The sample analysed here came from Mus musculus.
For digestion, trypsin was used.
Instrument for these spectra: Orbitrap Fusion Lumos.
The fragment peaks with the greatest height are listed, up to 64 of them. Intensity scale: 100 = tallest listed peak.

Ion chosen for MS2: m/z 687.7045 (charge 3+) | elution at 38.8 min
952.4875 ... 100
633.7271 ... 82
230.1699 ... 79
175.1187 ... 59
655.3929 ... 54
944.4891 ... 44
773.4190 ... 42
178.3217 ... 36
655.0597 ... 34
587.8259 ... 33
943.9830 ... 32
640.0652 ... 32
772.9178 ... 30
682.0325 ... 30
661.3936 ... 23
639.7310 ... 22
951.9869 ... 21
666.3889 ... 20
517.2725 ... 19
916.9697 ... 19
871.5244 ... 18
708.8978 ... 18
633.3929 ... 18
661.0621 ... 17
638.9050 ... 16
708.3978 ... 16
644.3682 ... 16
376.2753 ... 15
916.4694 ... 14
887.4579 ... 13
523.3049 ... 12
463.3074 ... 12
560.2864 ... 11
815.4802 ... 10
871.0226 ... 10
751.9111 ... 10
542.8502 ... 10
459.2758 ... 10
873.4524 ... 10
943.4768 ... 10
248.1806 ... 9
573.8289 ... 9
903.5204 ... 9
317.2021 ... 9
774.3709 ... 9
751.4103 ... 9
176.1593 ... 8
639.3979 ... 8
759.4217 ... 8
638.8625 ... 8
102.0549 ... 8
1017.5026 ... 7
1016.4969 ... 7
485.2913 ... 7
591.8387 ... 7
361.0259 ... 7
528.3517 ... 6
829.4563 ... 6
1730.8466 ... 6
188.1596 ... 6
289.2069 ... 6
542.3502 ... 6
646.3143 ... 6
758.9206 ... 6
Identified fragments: {"y1": 175.1187, "y4": 517.2725, "y5": 646.3143, "y6": 774.3709, "y7": 887.4579, "y8": 1016.4969, "y10^2": 751.4103, "b1": 317.2021, "b3": 560.2864, "b4^2": 459.2758, "b5^2": 523.3049, "b6^2": 587.8259, "b7^2": 644.3682, "b8^2": 708.3978, "b9^2": 772.9178, "b10^2": 829.4563, "a1": 289.2069, "p-17^3": 682.0325, "E immonium": 102.0549, "tag ion": 230.1699, "b8^2 iso1": 708.8978, "y10^2 iso1": 751.9111, "b9^2 iso1": 773.4190, "y8 iso1": 1017.5026}
Peptide: [TMT6plex]-SNEK[TMT6plex]QELQELNDR
Assignment confidence: 99%
Calculated mass: 2060.0904 Da; Share of listed intensity explained: 37%; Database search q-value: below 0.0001; Species: Mus musculus